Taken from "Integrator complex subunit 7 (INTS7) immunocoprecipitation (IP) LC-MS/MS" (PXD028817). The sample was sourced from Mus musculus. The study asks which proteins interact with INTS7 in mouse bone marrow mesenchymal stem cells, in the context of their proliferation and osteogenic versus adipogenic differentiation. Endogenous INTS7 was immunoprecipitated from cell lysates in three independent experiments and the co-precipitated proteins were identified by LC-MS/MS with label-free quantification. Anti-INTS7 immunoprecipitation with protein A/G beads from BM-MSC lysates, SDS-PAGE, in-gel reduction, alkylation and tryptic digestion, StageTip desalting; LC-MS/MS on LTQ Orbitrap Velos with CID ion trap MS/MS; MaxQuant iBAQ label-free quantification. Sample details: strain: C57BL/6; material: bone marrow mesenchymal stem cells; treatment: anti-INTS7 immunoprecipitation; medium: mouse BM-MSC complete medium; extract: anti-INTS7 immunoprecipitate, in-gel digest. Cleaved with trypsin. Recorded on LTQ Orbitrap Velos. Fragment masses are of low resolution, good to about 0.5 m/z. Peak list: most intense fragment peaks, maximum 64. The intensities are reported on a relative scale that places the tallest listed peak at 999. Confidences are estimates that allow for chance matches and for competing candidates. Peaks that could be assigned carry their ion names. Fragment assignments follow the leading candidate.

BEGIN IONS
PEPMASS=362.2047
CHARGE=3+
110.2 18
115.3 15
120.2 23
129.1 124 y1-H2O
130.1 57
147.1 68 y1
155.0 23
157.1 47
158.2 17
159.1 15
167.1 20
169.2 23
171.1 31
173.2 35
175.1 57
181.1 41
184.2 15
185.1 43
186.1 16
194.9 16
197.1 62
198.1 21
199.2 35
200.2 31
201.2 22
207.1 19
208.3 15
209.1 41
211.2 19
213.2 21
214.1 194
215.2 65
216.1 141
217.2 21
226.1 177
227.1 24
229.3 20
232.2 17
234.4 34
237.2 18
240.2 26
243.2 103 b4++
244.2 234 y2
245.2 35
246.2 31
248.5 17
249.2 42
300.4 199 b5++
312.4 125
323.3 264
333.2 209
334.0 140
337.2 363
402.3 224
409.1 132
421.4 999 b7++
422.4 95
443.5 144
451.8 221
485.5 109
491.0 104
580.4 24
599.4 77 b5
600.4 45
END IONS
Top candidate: QVEKNIEPK, fair